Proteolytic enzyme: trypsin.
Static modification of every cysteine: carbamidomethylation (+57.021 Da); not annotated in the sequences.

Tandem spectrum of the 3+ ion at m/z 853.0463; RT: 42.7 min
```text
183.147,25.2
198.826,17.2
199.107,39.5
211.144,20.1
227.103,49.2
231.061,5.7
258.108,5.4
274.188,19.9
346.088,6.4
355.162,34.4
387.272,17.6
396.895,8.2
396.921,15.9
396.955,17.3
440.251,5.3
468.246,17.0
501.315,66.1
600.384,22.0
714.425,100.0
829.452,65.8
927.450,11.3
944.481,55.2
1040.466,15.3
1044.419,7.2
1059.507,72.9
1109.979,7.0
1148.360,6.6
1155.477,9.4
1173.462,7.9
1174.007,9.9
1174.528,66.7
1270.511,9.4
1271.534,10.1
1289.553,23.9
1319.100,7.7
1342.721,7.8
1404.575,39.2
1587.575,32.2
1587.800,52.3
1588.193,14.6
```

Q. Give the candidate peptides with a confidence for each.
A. LPEQIERGDDDDDDDDNVNIVR
Conf.: very strong

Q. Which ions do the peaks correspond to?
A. y2 274.188, y3 387.272, y4 501.315, y5 600.384, y6 714.425, y7 829.452, y8 944.481, y9 1059.507, y10 1174.528, y11 1289.553, y20²⁺ 1174.007, b2 211.144, b4 468.246, y8-NH3 927.450, a2 183.147, a4 440.251, internal PE-CO 199.107, internal PE 227.103, internal DD 231.061, internal EQ 258.108, internal DDD 346.088, internal PEQ 355.162